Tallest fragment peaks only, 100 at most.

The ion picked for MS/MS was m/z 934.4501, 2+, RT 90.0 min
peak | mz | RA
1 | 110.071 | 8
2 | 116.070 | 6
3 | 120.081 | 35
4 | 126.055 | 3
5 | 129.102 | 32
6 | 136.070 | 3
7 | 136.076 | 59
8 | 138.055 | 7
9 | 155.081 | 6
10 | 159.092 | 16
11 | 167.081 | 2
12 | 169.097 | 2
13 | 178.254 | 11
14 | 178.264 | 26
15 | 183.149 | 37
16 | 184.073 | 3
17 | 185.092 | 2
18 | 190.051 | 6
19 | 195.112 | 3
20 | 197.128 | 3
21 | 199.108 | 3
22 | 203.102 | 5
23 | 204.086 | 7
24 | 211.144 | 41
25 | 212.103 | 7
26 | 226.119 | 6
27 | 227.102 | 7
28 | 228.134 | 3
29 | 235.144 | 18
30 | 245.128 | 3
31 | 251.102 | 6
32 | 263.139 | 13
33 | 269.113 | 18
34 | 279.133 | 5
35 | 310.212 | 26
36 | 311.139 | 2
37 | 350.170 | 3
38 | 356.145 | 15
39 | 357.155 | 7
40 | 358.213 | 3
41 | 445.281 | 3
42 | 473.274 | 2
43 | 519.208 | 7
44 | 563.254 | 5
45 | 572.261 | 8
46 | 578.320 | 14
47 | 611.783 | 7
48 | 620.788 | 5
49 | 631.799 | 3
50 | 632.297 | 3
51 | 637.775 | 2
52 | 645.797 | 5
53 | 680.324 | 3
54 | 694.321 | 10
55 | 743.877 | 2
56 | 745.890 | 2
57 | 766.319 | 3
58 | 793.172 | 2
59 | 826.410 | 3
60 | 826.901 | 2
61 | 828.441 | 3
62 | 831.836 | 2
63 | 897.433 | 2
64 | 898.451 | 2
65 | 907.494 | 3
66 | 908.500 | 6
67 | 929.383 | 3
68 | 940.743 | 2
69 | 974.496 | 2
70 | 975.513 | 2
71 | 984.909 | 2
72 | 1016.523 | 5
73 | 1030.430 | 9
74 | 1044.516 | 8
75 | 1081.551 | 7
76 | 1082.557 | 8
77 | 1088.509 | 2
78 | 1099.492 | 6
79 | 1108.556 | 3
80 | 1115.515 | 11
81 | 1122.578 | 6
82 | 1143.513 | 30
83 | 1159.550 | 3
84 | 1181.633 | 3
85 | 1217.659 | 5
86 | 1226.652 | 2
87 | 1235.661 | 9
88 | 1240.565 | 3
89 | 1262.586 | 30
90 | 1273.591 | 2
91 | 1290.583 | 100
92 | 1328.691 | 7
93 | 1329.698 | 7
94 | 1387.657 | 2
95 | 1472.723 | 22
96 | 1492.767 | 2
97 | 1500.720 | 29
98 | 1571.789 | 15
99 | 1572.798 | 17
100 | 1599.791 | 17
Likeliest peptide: MDSEFRYTLFPIVYS (0.99)
Modified residues: none | Chemical formula: C88H126N18O25S | Calculated monoisotopic mass: 1866.8862 Da | Mass error: -0.3 ppm | Backbone bonds with an ion: 8 of 14 | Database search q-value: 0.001 | Organism: Homo sapiens
Fragment matches:
269.113	y2
578.320	y5
766.319	b6
929.383	b7
1030.430	b8
1143.513	b9
572.261	b9++
1290.583	b10
645.797	b10++
694.321	b11++
1500.720	b12
1599.791	b13
251.102	y2-H2O
350.170	y3-H2O
563.254	b9-H2O++
1115.515	a9
1262.586	a10
1472.723	a12
1571.789	a13
310.212	internal PIV
358.213	internal LFP
473.274	internal PIVY
120.081	immonium F
136.076	immonium Y
1572.798	a13 isotope

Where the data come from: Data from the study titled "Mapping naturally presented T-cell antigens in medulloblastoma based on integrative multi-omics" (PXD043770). The sample was obtained from Homo sapiens. There was no protease digestion in this experiment. Instrument = Orbitrap Fusion Lumos; fragmentation = HCD.